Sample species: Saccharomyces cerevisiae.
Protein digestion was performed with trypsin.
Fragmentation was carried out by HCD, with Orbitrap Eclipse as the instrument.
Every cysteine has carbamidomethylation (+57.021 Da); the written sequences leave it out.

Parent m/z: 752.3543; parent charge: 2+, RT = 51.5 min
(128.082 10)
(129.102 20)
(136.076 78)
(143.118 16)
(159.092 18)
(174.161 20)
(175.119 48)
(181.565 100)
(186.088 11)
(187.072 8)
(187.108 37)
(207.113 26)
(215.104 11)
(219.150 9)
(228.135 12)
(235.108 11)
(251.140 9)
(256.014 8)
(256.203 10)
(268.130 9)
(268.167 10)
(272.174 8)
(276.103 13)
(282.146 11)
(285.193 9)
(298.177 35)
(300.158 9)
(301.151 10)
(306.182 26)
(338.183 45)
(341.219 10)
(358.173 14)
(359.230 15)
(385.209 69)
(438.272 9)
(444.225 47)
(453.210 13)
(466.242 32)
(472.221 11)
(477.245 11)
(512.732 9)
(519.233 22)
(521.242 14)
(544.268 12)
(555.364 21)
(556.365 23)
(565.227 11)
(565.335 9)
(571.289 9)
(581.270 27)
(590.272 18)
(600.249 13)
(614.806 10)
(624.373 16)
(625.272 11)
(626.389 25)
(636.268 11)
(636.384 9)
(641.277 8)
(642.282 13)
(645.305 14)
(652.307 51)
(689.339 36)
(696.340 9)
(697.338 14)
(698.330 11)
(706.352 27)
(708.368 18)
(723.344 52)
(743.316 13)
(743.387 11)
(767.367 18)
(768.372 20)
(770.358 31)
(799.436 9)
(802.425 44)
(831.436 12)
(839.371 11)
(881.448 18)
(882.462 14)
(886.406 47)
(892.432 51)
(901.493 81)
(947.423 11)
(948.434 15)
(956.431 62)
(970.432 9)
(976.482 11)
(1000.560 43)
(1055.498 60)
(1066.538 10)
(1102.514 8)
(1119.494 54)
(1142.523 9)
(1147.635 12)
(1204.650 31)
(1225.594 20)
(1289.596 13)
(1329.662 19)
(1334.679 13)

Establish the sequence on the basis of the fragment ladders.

Precursor m/z = 752.3543, charge = 2+, neutral mass = 1502.694 Da.

y ions: C-terminus first, starting mass water plus a proton (19.018):
y1 175.119: +156.101 = R
y2 338.183: +163.064 = Y
y3 453.210: +115.027 = D
y4 600.249: +147.039 = M(+15.99)
y? 770.358: +170.109 = a gap that could be A + V, or G + L/I
y? 956.431: +186.073 = W
y? 1119.494: +163.063 = Y
y? 1289.596: +170.102 = a gap that could be A + V, or G + L/I
MH+ - last y ion: 214.11 = a gap that could be D + V

b-ion ladder, read starting at the N-terminus, from a single proton (1.007):
b2 215.104: +214.097 = a gap that could be D + V
b? 385.209: +170.105 = a gap that could be A + V, or G + L/I

From these steps alone: <gap 214.097><gap 170.105>YW<gap 170.109>M(+15.99)DYR.

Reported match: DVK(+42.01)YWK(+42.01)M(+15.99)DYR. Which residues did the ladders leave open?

The gap of 214.097 is DV, calculated 214.095.
The gap of 170.105 is K(+42.01), calculated 170.106.
The gap of 170.109 is K(+42.01), calculated 170.106.
Calculated mass 1502.686 Da; observed 1502.694 Da.

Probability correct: 0.90
Ion assignments:
y1 175.119
y2 338.183
y3 453.210
y4 600.249
y5 770.358
y6 956.431
y7 1119.494
y8 1289.596
y8 2+ 645.305
b2 215.104
b3 385.209
y5-CH4SO 706.352
y6-CH4SO 892.432
y7-CH4SO 1055.498
b6-NH3 2+ 444.225
a2 187.108
imm. Y 136.076
imm. K(ac) 143.118
imm. W 159.092